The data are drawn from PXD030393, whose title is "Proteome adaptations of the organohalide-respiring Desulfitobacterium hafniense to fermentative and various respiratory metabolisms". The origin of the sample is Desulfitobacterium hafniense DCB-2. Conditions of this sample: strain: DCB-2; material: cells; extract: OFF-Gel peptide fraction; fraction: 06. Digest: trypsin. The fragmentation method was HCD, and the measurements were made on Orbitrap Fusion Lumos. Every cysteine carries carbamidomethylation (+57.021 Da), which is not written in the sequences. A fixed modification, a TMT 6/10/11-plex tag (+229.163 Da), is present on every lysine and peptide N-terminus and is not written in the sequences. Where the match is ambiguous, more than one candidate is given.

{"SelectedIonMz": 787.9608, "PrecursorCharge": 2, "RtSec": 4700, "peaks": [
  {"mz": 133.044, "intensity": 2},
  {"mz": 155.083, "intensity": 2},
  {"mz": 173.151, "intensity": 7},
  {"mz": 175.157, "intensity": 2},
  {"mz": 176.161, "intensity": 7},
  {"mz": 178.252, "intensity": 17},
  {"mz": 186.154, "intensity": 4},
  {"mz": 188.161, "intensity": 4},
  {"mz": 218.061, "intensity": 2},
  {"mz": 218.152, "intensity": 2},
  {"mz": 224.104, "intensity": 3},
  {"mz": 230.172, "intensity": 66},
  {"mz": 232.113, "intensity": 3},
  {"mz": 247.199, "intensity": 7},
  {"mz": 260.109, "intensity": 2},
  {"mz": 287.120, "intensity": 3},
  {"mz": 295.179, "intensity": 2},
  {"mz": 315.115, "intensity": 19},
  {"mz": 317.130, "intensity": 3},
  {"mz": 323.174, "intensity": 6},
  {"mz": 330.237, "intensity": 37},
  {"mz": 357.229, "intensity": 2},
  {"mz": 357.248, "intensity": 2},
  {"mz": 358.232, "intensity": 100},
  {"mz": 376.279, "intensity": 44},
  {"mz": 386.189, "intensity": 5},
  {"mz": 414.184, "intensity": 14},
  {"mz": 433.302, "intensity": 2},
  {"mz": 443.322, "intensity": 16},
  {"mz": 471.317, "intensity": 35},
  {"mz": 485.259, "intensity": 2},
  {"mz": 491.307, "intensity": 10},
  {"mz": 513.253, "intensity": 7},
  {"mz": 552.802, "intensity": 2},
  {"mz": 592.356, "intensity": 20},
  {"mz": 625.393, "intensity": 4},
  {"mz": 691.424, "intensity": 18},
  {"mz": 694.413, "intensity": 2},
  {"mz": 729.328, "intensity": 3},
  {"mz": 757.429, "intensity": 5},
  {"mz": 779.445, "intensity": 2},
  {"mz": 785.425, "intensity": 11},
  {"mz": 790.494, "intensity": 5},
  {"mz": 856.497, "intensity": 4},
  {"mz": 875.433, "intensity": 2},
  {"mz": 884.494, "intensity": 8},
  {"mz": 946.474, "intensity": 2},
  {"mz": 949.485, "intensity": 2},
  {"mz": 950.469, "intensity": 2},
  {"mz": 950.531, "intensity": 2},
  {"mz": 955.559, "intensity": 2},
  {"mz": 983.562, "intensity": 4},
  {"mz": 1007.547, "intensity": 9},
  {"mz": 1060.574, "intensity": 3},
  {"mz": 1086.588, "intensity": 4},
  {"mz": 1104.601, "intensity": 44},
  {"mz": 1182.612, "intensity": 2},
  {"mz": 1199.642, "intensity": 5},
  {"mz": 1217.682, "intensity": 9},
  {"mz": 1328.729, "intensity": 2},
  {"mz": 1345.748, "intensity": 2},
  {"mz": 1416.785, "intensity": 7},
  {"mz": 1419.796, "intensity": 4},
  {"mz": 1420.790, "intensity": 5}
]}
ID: QLPGCVVTDK [firm, 99%]
Elemental formula: C63[13C]8H121N15[15N]2O20S
Backbone bonds with an ion: 9 of 9
From protein: Methylenetetrahydrofolate reductase (Dhaf_0077, B8FY41)
Residues: 242-251
Organism: Desulfitobacterium hafniense
Specificity: one end was not made by the enzyme
Residues whose order the peaks leave open: none
Fragment ions:
| m/z | ion |
|---|---|
| 133.044 | C(cam) immonium |
| 155.083 | int. PG |
| 218.061 | int. GC |
| 230.172 | whole tag |
| 232.113 | int. CV-CO |
| 260.109 | int. CV |
| 315.115 | int. PGC |
| 317.130 | int. GCV |
| 330.237 | a1 |
| 358.232 | b1 |
| 376.279 | y1 |
| 414.184 | int. PGCV |
| 443.322 | a2 |
| 471.317 | b2 |
| 491.307 | y2 |
| 513.253 | int. PGCVV |
| 552.802 | y8 2+ |
| 592.356 | y3 |
| 625.393 | b4 |
| 691.424 | y4 |
| 757.429 | a5 |
| 779.445 | prec-NH3 2+ |
| 785.425 | b5 |
| 790.494 | y5 |
| 856.497 | a6 |
| 884.494 | b6 |
| 950.531 | y6 |
| 983.562 | b7 |
| 1007.547 | y7 |
| 1086.588 | y8-H2O |
| 1104.601 | y8 |
| 1182.612 | b9-NH3 |
| 1199.642 | b9 |
| 1217.682 | y9 |